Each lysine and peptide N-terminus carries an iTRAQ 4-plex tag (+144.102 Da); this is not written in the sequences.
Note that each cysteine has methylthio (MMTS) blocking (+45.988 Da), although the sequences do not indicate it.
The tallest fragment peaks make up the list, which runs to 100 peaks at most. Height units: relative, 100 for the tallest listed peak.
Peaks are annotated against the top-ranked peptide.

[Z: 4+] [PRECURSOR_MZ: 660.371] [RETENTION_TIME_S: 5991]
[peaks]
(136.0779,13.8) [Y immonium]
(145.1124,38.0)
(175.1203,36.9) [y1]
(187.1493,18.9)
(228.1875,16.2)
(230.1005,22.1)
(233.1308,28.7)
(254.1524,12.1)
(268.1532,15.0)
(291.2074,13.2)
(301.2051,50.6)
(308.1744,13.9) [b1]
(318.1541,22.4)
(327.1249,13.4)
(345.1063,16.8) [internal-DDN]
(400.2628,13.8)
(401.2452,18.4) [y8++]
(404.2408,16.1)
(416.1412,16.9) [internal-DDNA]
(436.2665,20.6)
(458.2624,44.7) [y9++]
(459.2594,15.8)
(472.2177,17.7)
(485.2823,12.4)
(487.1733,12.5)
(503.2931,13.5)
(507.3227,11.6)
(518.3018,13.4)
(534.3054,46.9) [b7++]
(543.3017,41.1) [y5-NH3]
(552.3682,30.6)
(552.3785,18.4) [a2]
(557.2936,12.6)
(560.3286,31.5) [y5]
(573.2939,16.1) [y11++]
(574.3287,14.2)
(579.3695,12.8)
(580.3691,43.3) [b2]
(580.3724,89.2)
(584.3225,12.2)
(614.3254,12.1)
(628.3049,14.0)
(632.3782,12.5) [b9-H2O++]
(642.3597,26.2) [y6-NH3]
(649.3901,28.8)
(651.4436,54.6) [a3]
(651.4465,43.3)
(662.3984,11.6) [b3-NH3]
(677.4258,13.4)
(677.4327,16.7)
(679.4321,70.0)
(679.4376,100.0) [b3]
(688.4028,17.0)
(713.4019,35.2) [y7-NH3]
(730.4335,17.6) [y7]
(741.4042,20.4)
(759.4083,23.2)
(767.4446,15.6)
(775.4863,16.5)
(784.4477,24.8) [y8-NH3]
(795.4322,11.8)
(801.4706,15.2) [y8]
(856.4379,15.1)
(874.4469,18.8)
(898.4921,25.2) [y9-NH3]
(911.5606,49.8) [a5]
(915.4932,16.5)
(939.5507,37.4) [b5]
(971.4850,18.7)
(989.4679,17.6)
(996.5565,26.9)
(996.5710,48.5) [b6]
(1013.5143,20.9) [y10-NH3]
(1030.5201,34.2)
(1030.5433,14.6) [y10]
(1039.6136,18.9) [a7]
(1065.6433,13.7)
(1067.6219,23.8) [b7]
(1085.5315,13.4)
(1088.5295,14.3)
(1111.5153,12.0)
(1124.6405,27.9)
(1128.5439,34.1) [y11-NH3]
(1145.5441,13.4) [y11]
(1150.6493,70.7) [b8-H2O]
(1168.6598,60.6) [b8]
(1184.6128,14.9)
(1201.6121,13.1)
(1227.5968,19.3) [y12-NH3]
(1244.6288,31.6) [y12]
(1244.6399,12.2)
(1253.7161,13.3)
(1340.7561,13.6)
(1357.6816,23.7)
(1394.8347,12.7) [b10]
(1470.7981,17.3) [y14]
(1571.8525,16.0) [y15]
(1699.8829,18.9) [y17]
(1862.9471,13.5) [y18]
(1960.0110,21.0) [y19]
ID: YKVPYGATILVDDNAAVTAGRR
Confidence: high
Mods: only the fixed ones; Molecular formula: C112[13C]6H192N32[15N]2O34; Calculated mass: 2637.4482 Da; Bonds covered: 16 of 21; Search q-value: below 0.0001; Precursor neutral mass: 2637.455 Da

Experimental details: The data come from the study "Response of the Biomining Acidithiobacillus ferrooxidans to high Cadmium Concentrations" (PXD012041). Sample species: Acidithiobacillus ferrooxidans ATCC 53993. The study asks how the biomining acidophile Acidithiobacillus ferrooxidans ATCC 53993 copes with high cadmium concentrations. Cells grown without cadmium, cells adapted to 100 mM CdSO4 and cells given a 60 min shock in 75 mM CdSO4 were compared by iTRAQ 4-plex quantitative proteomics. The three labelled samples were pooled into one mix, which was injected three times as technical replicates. Sample details: strain: ATCC 53993; material: cells; itraq mix: control (114), adapted to 100 mM CdSO4 (115), 60 min shock in 75 mM CdSO4 (116). Digestion: trypsin. These spectra were measured on TripleTOF 5600.